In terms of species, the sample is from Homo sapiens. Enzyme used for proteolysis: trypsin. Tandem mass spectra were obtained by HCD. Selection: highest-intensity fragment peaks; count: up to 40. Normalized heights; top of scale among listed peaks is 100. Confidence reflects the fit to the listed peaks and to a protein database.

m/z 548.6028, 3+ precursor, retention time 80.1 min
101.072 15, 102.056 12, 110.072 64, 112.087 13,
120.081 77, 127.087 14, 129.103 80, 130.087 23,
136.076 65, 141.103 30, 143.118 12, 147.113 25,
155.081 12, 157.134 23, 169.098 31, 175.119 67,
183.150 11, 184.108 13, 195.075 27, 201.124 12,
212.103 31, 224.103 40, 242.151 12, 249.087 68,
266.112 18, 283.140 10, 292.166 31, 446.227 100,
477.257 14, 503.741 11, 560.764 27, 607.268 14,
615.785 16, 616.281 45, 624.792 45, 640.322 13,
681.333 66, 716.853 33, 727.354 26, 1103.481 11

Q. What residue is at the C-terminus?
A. It is arginine (R).

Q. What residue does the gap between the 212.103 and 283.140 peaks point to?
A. The interval measures 71.037 and matches alanine (A), residue mass 71.037.

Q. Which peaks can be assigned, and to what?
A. y1 +R = 175.12 | y6²⁺ = 446.23 | y7²⁺ +D = 503.74 | y8²⁺ +N = 560.76 | y9²⁺ +Q = 624.79 | y10²⁺ +I = 681.33 | y11²⁺ +A = 716.85 | b2 +NP = 212.10 | b3 +A = 283.14 | y3-NH3 = 477.26 | y4-NH3 = 640.32 | y5-NH3 = 727.35 | y9-H2O²⁺ = 615.79 | y9-NH3²⁺ = 616.28 | b2-NH3 = 195.08 | b3-NH3 = 266.11 | a2 = 184.11 | internal PA-CO = 141.10 | internal PA = 169.10 | internal IQ = 242.15 | Imm-Q = 101.07 | Imm-R-NH3 = 112.09 | Imm-F = 120.08 | Imm-Y = 136.08

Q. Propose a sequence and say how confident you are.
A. NPAIQNDFSYYRR (0.99)

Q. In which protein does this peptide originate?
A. CYFIP-related Rac1 interactor A (CYRIA, Q9H0Q0), residues 148 to 160; it is shared, with other genes numbering 1.

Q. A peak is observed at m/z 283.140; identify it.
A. Ion: b3. m/z: 283.140. Corresponds to the first 3 residues (NPA), charge 1+.

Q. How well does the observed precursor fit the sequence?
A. The calculated value is m/z 548.6023, and the resulting error is +0.8 ppm.

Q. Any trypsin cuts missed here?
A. 1, C-terminal to R12.